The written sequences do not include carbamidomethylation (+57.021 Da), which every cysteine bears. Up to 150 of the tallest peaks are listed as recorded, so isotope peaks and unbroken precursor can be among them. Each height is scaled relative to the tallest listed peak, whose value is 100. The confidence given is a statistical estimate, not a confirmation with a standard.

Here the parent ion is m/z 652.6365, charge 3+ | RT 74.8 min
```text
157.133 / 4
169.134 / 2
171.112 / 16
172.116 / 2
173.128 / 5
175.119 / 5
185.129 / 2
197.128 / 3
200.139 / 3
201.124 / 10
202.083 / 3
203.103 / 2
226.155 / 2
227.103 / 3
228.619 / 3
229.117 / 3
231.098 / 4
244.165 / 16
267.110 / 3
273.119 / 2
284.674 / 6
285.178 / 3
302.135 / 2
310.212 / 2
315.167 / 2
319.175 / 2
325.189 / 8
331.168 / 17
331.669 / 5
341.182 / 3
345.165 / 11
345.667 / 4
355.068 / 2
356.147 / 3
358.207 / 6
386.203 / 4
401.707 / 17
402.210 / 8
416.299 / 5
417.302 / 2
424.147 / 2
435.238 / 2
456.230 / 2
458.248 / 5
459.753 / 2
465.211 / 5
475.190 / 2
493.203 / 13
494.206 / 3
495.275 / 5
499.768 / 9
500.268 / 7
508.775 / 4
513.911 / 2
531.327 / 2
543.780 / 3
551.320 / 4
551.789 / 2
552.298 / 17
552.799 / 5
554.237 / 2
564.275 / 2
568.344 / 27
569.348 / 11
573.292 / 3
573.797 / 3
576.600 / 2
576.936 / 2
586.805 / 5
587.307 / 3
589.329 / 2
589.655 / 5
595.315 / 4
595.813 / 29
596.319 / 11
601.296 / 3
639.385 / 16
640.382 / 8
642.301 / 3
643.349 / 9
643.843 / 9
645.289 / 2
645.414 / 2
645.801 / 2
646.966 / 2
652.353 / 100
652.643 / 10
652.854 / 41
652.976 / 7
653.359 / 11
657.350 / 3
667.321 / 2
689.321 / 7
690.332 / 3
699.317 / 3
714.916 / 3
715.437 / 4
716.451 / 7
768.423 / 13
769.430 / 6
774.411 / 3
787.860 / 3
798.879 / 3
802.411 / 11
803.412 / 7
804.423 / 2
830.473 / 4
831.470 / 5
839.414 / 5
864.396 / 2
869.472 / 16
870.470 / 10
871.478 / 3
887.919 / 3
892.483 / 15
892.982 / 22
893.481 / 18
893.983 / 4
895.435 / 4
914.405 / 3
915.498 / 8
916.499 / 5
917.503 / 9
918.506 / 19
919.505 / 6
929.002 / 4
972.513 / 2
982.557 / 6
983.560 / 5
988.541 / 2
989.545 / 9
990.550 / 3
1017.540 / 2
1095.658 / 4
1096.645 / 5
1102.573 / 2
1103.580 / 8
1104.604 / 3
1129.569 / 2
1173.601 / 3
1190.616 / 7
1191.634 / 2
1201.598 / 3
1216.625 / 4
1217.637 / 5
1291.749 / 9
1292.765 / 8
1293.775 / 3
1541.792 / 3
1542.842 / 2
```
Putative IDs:
  DLMGHIVEFSQDQHGSR: highly likely
Formula: C82H126N26O28S | Calculated mass: 1954.8956 Da | Explained intensity: 7% | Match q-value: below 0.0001 | From protein: Pumilio homolog 2 isoform X1 (Pum2, A0A9J7GC90) | Location: 726-742 | Residues the ladder does not order: D1-L2, G4-H5, V7-E8, S10-Q11, D12-Q13, G15-S16
Peak labels: 175.119 [y1], 201.124 [a2], 228.619 [y4 2+], 229.117 [b2], 319.175 [y3], 456.230 [y4], 554.237 [b5], 576.600 [y15 3+], 576.936 [y15 3+ M+1], 645.289 [y11 2+], 646.966 [precursor-NH3 3+], 652.643 [precursor 3+], 652.976 [precursor 3+ M+1], 667.321 [b6], 699.317 [y6], 798.879 [y14 2+], 864.396 [y15 2+], 895.435 [b8], 914.405 [y8]
Likely also present: VAPEEHPVLLTEAPLNPK, 3+, precursor 652.02. Ions: 171.112 [b2], 244.165 [y2], 358.207 [y3], 568.344 [y5], 639.385 [y6], 768.423 [y7], 869.472 [y8], 972.513 [b9], 982.557 [y9]

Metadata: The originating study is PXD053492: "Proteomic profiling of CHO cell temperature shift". The sample comes from Cricetulus griseus. The protease used was trypsin. Run on Orbitrap Eclipse, fragmented with HCD.